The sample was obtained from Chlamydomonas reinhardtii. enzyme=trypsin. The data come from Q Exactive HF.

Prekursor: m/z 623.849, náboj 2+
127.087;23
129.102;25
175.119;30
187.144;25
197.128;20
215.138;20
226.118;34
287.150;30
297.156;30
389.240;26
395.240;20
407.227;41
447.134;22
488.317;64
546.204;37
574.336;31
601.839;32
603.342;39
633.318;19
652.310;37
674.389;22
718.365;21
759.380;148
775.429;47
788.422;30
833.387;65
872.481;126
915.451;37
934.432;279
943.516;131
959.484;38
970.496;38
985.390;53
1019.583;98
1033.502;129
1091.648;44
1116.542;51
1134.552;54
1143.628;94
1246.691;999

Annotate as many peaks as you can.
175.119	y1
488.317	y4
603.342	y5
674.389	y6
775.429	y7
872.481	y8
943.516	y9
759.380	b7
959.484	b9
287.150	b2-NH3
1246.691	p

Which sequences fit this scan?
#1 FRAPTADVTLR [99%]

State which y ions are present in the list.
y1, y4, y5, y6, y7, y8 and y9.

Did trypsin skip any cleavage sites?
1 altogether: after R2.

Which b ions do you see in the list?
b7 and b9.

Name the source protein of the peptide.
Uncharacterized protein (CHLRE_17g712300v5, A0A2K3CPR2), residues 212 to 222.